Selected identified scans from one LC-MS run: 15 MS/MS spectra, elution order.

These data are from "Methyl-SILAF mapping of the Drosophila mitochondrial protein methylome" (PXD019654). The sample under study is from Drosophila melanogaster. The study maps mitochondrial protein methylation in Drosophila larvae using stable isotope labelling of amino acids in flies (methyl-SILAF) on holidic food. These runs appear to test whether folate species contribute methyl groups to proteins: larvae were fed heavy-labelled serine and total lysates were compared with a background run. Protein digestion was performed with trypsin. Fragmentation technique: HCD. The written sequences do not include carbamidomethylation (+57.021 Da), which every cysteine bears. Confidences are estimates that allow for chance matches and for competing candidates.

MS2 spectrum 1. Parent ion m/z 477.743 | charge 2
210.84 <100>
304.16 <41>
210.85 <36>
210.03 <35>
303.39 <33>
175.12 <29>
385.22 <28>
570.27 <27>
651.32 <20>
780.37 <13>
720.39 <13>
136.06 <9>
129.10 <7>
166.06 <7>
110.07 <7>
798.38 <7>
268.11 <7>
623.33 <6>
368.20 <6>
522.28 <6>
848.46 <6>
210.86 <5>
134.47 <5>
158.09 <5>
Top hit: RIDHEER
Confidence in the match: almost certain, 99%
Modified residues: none; Calculated mass: 953.4679 Da
Fragment matches:
304.16 → y2
175.12 → y1
385.22 → b3
570.27 → y4
651.32 → b5
780.37 → b6
110.07 → imm. H
798.38 → y6
623.33 → a5
368.20 → b3-NH3
522.28 → b4
158.09 → y1-NH3

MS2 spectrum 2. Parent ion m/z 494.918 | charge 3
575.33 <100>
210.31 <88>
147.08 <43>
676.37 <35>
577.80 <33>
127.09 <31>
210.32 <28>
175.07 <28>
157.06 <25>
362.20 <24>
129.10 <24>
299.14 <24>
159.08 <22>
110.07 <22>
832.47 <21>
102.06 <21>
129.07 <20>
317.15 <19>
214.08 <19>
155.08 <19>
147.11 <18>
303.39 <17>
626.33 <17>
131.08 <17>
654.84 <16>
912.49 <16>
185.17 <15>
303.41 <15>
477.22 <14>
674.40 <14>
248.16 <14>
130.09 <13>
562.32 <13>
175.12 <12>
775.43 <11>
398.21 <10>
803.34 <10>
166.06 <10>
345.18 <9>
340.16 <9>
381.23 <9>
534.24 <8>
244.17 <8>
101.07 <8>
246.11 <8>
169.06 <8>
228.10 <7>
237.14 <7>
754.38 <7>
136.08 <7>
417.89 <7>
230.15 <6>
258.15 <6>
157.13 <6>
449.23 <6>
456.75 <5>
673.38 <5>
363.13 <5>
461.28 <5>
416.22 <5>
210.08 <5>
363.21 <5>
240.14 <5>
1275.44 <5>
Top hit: SSGPGGQHVNTVNTK
Confidence in the match: almost certain, 99%
Modified residues: none; Calculated mass: 1481.7223 Da
Fragment matches:
147.08 → a2
676.37 → y6
577.80 → y11(2+)
175.07 → b2
157.06 → b2-H2O
362.20 → y3
129.10 → y1-H2O
299.14 → internal SGPG
110.07 → imm. H
214.08 → b3-H2O
147.11 → y1
626.33 → y12(2+)
654.84 → y13(2+)
912.49 → y8
477.22 → internal PGGQH
248.16 → y2
130.09 → y1-NH3
562.32 → y5
775.43 → y7
345.18 → y3-NH3
340.16 → internal PGGQ
101.07 → imm. Q
417.89 → y12(3+)
230.15 → y2-H2O
456.75 → y8(2+)
461.28 → y4
Likely also present: SASAVPPHPK [z=2] - b2 159.08, y2 244.17, b3 246.11, b4 317.15, y3 381.23, b5 416.22, y5 575.33, y6 674.40, y8 832.47

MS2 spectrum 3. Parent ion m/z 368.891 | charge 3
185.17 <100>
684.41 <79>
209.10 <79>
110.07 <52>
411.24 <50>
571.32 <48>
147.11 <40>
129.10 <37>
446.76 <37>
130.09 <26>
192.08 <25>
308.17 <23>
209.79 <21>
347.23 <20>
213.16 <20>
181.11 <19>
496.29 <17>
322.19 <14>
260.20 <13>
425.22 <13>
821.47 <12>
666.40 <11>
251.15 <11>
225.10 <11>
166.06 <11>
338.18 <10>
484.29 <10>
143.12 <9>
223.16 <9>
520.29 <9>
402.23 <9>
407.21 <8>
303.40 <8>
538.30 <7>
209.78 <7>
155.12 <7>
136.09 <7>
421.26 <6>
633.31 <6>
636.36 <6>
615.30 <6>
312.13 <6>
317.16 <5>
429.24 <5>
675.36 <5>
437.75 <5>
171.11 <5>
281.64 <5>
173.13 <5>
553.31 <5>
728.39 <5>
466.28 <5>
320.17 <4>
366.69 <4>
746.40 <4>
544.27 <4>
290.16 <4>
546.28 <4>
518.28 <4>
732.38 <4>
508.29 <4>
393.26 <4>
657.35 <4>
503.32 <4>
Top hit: LVAHLSHSLK
Confidence in the match: almost certain, 99%
Modified residues: none; Calculated mass: 1103.6451 Da; Protein match: Acetyl-CoA acetyltransferase 1, isoform A (Acat1, Q9W3N9)
Fragment matches:
185.17 → a2
684.41 → y6
209.10 → internal AH
110.07 → imm. H
411.24 → y7(2+)
571.32 → y5
147.11 → y1
129.10 → y1-H2O
446.76 → y8(2+)
130.09 → y1-NH3
308.17 → internal VAH
347.23 → y3
213.16 → b2
181.11 → internal AH-CO
496.29 → y9(2+)
322.19 → internal AHL
260.20 → y2
425.22 → internal LSHS
821.47 → y7
666.40 → y6-H2O
251.15 → internal HL
225.10 → internal SH
338.18 → internal HLS
484.29 → y4
143.12 → internal VA-CO
223.16 → internal HL-CO
402.23 → y7-H2O(2+)
421.26 → b4
312.13 → internal SHS
437.75 → y8-H2O(2+)
171.11 → internal VA
553.31 → y5-H2O
466.28 → y4-H2O
320.17 → internal HLS-H2O
393.26 → a4

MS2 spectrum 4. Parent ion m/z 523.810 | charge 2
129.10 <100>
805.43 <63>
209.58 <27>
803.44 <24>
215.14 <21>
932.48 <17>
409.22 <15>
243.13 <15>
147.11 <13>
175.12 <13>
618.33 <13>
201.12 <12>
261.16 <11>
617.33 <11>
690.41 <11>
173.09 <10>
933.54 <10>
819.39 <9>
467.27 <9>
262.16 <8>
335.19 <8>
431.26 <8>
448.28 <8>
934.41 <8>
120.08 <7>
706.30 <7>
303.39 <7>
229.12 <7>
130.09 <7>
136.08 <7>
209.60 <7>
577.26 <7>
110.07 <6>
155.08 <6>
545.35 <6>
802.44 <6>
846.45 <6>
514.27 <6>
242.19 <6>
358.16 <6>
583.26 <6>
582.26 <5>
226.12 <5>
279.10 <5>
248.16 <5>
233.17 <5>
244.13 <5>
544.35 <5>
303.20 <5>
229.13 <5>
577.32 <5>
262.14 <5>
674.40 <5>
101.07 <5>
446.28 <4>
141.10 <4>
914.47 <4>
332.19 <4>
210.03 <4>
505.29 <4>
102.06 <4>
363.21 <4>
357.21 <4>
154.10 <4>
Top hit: IKDLELSTK
Confidence in the match: almost certain, 99%
Modified residues: none; Calculated mass: 1045.6019 Da; Protein match: RH13070p (mRpS28, Q8SX15)
Fragment matches:
129.10 → y1-H2O
805.43 → y7
147.11 → y1
690.41 → y6
467.27 → y8(2+)
335.19 → y3
448.28 → y4
130.09 → y1-NH3
242.19 → b2
358.16 → internal DLE
248.16 → y2
577.32 → y5
102.06 → imm. E
357.21 → b3
Likely also present: IEEEIGAGVK [z=2] - b2 243.13, y3 303.20, y5 431.26, y6 544.35, y8 802.44

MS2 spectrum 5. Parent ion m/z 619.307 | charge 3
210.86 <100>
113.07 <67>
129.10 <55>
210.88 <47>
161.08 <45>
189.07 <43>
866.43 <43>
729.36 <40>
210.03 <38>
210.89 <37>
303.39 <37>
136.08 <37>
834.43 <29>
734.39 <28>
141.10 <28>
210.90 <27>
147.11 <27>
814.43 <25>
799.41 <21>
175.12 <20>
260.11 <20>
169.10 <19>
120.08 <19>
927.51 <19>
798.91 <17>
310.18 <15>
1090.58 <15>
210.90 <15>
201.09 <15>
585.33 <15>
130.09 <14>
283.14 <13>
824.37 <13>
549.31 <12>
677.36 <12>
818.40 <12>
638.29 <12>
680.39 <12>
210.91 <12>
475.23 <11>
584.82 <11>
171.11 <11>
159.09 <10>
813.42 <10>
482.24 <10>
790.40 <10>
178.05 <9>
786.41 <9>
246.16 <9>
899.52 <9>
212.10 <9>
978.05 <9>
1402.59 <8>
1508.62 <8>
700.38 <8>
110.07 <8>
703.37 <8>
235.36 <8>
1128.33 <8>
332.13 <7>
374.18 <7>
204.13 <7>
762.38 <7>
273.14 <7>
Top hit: GMAENNAAFNRPAHLSR
Confidence in the match: almost certain, 99%
Modified residues: none; Calculated mass: 1854.8907 Da; Protein match: Arginine-hydroxylase NDUFAF5, mitochondrial (Dmel\CG8067, Q7K1S1)
Fragment matches:
161.08 → a2
189.07 → b2
834.43 → y15(2+)
734.39 → y13(2+)
799.41 → y14(2+)+i
175.12 → y1
260.11 → b3
120.08 → imm. F
798.91 → y14(2+)
585.33 → y10(2+)+i
549.31 → y9(2+)
677.36 → y12(2+)
680.39 → y6
584.82 → y10(2+)
790.40 → y14-NH3(2+)
110.07 → imm. H
332.13 → internal MAE

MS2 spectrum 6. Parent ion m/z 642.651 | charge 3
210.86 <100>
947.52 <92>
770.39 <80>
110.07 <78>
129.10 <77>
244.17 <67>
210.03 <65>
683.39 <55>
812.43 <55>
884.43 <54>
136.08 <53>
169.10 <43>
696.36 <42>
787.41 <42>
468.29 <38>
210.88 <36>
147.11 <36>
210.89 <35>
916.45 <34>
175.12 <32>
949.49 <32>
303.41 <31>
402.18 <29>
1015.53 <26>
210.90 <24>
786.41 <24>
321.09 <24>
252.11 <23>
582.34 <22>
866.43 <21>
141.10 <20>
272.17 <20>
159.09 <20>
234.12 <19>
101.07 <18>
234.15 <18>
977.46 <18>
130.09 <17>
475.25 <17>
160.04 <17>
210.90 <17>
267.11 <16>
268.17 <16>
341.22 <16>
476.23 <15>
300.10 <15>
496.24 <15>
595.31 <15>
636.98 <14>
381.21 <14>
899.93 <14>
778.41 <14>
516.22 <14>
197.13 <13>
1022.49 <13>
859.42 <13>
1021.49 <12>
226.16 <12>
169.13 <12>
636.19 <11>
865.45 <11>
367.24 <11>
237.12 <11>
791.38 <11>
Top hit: KSCQVSTWHETNPVPR
Confidence in the match: almost certain, 99%
Modified residues: only the fixed ones; Calculated mass: 1924.9214 Da
Fragment matches:
110.07 → imm. H
683.39 → y6
812.43 → y7
468.29 → y4
175.12 → y1
949.49 → y8
582.34 → y5
272.17 → y2
159.09 → imm. W
101.07 → imm. Q
977.46 → b8
475.25 → y8(2+)
636.98 → p-NH3(3+)
791.38 → b7

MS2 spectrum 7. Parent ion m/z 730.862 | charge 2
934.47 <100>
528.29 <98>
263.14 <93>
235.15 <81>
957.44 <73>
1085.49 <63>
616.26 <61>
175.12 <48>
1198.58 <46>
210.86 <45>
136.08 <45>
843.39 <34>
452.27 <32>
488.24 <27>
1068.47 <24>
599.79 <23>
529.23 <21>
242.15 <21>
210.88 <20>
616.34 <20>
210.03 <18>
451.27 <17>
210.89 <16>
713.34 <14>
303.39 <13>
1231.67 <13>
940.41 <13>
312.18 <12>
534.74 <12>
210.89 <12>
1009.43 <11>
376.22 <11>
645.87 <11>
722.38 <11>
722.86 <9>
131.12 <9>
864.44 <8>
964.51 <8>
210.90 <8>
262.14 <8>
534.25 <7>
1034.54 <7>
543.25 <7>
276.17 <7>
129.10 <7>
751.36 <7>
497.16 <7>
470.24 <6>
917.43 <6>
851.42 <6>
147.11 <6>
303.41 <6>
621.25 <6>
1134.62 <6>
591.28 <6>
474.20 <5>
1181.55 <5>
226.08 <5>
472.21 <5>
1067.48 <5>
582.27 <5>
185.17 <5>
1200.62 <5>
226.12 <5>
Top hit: YVIQNNLSGCHR
Confidence in the match: almost certain, 99%
Modified residues: only the fixed ones; Calculated mass: 1459.6990 Da; Protein match: Large ribosomal subunit protein uL16m (mRpL16, O46082)
Fragment matches:
263.14 → b2
235.15 → a2
957.44 → y8
1085.49 → y9
616.26 → y5
175.12 → y1
1198.58 → y10
136.08 → imm. Y
843.39 → y7
1068.47 → y9-NH3
599.79 → y10(2+)
529.23 → y4
242.15 → internal IQ
940.41 → y8-NH3
312.18 → y2
534.74 → y9-NH3(2+)
376.22 → b3
534.25 → y9-H2O(2+)
543.25 → y9(2+)
470.24 → internal IQNN
591.28 → y10-NH3(2+)
1181.55 → y10-NH3
472.21 → y3
1067.48 → y9-H2O

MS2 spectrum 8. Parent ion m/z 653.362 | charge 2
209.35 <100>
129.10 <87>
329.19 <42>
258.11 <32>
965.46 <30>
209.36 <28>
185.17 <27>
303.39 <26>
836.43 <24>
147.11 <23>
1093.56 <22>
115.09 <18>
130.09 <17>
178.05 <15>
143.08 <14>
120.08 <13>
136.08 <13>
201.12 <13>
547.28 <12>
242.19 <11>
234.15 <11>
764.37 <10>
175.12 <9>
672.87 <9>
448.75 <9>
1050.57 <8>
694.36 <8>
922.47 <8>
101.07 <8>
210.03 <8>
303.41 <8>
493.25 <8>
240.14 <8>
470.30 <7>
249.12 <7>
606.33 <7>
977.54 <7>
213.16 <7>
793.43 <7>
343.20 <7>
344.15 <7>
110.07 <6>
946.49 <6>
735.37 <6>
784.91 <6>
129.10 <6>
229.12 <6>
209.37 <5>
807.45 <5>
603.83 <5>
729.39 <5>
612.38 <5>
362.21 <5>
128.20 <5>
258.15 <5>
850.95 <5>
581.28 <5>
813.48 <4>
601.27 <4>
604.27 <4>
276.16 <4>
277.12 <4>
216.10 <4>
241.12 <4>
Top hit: VLKETELMQSK
Confidence in the match: almost certain, 99%
Modified residues: none; Calculated mass: 1304.7010 Da; Protein match: Large ribosomal subunit protein bL32m (mRpL32, Q9V9Z1)
Fragment matches:
129.10 → y1-H2O
965.46 → y8
185.17 → a2
836.43 → y7
147.11 → y1
1093.56 → y9
130.09 → y1-NH3
547.28 → y9(2+)
234.15 → y2
101.07 → imm. Q
493.25 → y4
470.30 → b4
606.33 → y5
213.16 → b2
735.37 → y6
603.83 → y10(2+)
362.21 → y3
813.48 → b7

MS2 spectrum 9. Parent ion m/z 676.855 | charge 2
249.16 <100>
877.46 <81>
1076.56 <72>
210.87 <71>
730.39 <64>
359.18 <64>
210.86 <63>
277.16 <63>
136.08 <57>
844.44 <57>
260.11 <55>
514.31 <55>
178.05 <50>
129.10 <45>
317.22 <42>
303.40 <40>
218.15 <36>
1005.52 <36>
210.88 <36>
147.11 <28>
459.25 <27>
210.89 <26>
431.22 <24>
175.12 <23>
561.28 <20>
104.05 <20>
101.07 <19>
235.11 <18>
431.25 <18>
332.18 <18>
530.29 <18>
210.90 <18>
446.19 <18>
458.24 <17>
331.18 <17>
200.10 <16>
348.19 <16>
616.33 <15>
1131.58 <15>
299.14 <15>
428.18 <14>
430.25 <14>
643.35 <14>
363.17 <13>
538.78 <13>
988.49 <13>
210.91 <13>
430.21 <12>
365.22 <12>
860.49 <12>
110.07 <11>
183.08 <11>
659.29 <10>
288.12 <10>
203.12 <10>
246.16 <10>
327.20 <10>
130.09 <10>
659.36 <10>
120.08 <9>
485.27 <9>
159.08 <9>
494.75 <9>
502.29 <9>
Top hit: LYAQFSEPNRK
Confidence in the match: almost certain, 99%
Modified residues: none; Calculated mass: 1351.6884 Da; Protein match: von Willebrand factor A domain-containing protein 8 (c12.2, M9PHH0)
Fragment matches:
249.16 → a2
877.46 → y7
1076.56 → y9
730.39 → y6
277.16 → b2
136.08 → imm. Y
514.31 → y4
129.10 → y1-H2O
1005.52 → y8
147.11 → y1
101.07 → imm. Q
458.24 → b4-H2O
348.19 → b3
428.18 → internal SEPN
643.35 → y5
363.17 → internal YAQ
538.78 → y9(2+)
988.49 → y8-NH3
130.09 → y1-NH3
120.08 → imm. F
494.75 → y8-NH3(2+)

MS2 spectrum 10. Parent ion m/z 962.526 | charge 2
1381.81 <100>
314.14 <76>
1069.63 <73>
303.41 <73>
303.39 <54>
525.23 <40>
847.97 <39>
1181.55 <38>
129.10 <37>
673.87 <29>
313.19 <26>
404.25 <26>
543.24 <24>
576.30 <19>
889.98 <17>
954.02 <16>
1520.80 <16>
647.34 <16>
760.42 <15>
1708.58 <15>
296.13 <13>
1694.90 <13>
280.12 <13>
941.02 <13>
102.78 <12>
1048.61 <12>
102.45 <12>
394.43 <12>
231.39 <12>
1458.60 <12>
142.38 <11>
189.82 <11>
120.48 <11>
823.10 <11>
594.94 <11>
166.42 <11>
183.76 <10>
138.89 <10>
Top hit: GATPTDPSKPVLLAGDKEK
Confidence in the match: highly likely, 90%
Modified residues: none; Calculated mass: 1923.0313 Da
Fragment matches:
1381.81 → y13
314.14 → internal PTD
1069.63 → y10
525.23 → b6-H2O
847.97 → y16(2+)
129.10 → y1-H2O
313.19 → internal PSK
404.25 → y3
543.24 → b6
576.30 → y5
889.98 → y17-NH3(2+)
954.02 → p-NH3(2+)
1520.80 → b16
647.34 → y6
760.42 → y7
296.13 → internal PTD-H2O

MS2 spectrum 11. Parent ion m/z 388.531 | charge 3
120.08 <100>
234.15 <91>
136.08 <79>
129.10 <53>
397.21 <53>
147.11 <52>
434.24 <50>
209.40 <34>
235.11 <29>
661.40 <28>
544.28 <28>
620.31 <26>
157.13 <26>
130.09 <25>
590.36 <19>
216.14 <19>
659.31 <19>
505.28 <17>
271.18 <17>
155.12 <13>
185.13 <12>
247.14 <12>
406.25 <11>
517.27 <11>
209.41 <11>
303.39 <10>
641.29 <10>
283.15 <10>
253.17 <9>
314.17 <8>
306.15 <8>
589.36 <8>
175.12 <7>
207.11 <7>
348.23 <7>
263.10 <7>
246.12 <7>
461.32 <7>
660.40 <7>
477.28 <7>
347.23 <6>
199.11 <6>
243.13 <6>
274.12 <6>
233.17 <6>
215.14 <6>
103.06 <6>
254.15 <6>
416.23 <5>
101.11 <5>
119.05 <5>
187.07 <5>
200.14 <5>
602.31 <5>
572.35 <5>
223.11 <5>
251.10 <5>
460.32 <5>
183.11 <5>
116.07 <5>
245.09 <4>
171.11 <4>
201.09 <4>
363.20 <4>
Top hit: KAAYADFYSK
Confidence in the match: almost certain, 99%
Modified residues: none; Calculated mass: 1162.5659 Da; Protein match: Cyclope, isoform A (cype, Q9VMS1)
Fragment matches:
120.08 → imm. F
234.15 → y2
136.08 → imm. Y
129.10 → y1-H2O
397.21 → y3
147.11 → y1
434.24 → b4
235.11 → internal AY
544.28 → y4
620.31 → b6
130.09 → y1-NH3
216.14 → y2-H2O
659.31 → y5
505.28 → b5
271.18 → b3
406.25 → a4
641.29 → y5-H2O
253.17 → b3-H2O
306.15 → internal AAY
207.11 → internal AY-CO
263.10 → internal DF
477.28 → a5
199.11 → y3(2+)
254.15 → b3-NH3
416.23 → b4-H2O
101.11 → a1
187.07 → internal AD
200.14 → b2
223.11 → internal YS-CO
251.10 → internal YS
183.11 → b2-NH3

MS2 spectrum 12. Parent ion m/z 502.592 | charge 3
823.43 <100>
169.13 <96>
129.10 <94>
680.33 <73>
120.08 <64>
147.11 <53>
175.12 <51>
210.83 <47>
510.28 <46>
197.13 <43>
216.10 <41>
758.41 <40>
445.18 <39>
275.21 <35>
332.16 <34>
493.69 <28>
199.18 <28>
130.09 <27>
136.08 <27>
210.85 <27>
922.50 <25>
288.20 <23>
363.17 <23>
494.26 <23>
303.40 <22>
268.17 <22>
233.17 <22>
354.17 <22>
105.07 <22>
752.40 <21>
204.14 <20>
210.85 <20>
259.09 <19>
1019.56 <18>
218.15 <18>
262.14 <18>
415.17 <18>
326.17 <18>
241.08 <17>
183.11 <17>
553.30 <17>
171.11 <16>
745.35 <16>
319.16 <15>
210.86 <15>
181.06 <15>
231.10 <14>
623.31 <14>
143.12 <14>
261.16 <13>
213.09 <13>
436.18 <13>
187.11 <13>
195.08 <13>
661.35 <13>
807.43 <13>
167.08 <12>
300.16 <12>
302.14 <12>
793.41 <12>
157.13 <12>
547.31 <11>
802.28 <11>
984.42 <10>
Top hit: SQFLANSPNTALDK
Confidence in the match: almost certain, 99%
Modified residues: none; Calculated mass: 1504.7522 Da; Protein match: Glutamine synthetase 1, mitochondrial (Gs1, P20477)
Fragment matches:
129.10 → y1-H2O
120.08 → imm. F
147.11 → y1
216.10 → b2
758.41 → y7
130.09 → y1-NH3
363.17 → b3
262.14 → y2
661.35 → y6
547.31 → y5

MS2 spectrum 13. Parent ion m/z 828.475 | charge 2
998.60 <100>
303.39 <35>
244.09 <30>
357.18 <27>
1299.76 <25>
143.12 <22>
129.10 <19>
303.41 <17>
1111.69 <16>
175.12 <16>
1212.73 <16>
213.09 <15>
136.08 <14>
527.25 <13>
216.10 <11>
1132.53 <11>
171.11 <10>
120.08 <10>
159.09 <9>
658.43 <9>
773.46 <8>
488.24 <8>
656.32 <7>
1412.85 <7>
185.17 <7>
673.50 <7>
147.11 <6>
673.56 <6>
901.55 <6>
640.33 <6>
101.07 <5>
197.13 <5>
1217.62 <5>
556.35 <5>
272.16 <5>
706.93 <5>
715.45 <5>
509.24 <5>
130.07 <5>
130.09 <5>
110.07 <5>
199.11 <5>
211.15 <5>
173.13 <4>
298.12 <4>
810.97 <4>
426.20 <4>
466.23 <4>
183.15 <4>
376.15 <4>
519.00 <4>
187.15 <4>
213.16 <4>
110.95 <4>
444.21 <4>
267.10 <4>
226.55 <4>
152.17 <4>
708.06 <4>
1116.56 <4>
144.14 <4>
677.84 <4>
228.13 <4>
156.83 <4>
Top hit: NELSTLPKDVVSVVR
Confidence in the match: almost certain, 99%
Modified residues: none; Calculated mass: 1654.9254 Da; Protein match: Ornithine aminotransferase, mitochondrial (Oat, Q9VW26)
Fragment matches:
998.60 → y9
244.09 → b2
357.18 → b3
1299.76 → y12
1111.69 → y10
175.12 → y1
1212.73 → y11
527.25 → b5-H2O
216.10 → a2
658.43 → y6
773.46 → y7
1412.85 → y13
901.55 → y8
640.33 → b6-H2O
556.35 → y10(2+)
706.93 → y13(2+)
211.15 → internal LP
426.20 → b4-H2O
183.15 → internal LP-CO
444.21 → b4

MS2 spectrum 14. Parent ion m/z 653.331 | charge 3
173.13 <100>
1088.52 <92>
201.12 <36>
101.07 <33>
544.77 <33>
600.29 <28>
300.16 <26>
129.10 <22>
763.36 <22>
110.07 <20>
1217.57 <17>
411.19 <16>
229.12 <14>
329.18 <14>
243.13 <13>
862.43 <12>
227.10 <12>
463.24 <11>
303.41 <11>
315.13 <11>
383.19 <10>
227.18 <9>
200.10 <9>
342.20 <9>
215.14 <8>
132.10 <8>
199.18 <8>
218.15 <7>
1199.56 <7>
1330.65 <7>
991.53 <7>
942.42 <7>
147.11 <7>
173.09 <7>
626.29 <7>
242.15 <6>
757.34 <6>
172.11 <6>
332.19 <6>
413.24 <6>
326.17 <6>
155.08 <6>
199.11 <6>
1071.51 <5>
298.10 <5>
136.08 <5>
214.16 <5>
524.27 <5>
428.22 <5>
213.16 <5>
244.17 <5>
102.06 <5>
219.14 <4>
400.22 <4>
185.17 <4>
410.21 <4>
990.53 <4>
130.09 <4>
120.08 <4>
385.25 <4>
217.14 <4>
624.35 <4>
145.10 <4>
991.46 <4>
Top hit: SLQADLLEPEVYHMNAK
Confidence in the match: almost certain, 99%
Modified residues: none; Calculated mass: 1956.9615 Da; Protein match: SD01848p (CPT2, Q8MQY1)
Fragment matches:
173.13 → a2
1088.52 → y9
201.12 → b2
101.07 → imm. Q
544.77 → y9(2+)
600.29 → y5
300.16 → internal ADL
129.10 → y1-H2O
763.36 → y6
110.07 → imm. H
1217.57 → y10
229.12 → internal DL
329.18 → b3
243.13 → internal LE
862.43 → y7
227.10 → internal EP
463.24 → y4
315.13 → internal QAD
383.19 → b4-NH3
227.18 → internal LL
200.10 → internal QA
342.20 → internal DLL
215.14 → internal LE-CO
199.18 → internal LL-CO
218.15 → y2
1199.56 → y10-H2O
1330.65 → y11
147.11 → y1
626.29 → internal PEVYH
242.15 → internal LQ
757.34 → internal PEVYHM
172.11 → internal QA-CO
332.19 → y3
413.24 → internal ADLL
326.17 → internal PEV
199.11 → internal EP-CO
1071.51 → y9-NH3
136.08 → imm. Y
214.16 → internal LQ-CO
428.22 → internal LQAD
102.06 → imm. E
400.22 → b4
130.09 → y1-NH3

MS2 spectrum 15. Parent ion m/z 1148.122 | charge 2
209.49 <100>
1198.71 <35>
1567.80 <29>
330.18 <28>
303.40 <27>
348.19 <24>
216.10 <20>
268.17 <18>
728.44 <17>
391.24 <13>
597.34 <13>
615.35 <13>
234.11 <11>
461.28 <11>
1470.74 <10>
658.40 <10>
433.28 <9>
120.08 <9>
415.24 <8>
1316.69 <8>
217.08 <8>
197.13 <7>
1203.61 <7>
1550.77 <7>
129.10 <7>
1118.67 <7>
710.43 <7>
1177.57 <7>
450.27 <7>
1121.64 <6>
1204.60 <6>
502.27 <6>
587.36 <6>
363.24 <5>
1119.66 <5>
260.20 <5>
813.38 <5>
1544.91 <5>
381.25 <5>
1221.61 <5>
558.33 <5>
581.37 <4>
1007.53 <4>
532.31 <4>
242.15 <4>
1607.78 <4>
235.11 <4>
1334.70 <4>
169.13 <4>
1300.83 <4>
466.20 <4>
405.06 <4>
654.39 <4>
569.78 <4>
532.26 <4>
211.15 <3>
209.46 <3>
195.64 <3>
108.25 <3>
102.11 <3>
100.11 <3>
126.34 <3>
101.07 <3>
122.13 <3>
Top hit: FSIIPVAPPPVPASTATSNTIQS
Confidence in the match: highly likely, 90%
Modified residues: none; Calculated mass: 2294.2158 Da
Fragment matches:
1567.80 → y16
330.18 → b3-H2O
348.19 → b3
216.10 → y2-H2O
268.17 → internal PVA
728.44 → b7
391.24 → internal PPPV
234.11 → y2
461.28 → b4
1470.74 → y15
433.28 → a4
120.08 → imm. F
217.08 → y2-NH3
1550.77 → y16-NH3
1118.67 → b11
710.43 → b7-H2O
1177.57 → y12
381.25 → internal IPVA
558.33 → b5
235.11 → b2
101.07 → imm. Q